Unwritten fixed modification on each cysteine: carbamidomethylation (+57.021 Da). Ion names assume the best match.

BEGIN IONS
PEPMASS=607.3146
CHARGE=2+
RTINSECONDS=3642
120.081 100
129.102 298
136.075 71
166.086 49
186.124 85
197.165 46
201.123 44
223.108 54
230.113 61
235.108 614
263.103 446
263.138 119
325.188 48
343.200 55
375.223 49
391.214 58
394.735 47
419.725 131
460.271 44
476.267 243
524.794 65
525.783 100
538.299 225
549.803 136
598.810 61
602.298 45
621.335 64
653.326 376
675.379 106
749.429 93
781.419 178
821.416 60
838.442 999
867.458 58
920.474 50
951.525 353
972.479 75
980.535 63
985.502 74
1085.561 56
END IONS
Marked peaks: y4 at 538.299; y5 at 653.326; y6 at 781.419; y6 2+ at 391.214; y7 at 838.442; y7 2+ at 419.725; y8 at 951.525; y8 2+ at 476.267; y9 2+ at 549.803; b2 at 263.103; y7-NH3 at 821.416; a2 at 235.108; GK internal at 186.124; SI internal at 201.123; immonium F at 120.081; immonium Y at 136.075
Possible identities:
- DFLGKDSIRY 0.99
Monoisotopic mass: 1212.6139 Da
Cleavages seen: 6 of 9
Neutral mass: 1212.615 Da

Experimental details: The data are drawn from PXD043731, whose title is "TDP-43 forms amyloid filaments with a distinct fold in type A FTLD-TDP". The sample originates from Homo sapiens. Proteolytic enzyme: chymotrypsin. How were the spectra acquired? On Orbitrap Eclipse, using HCD.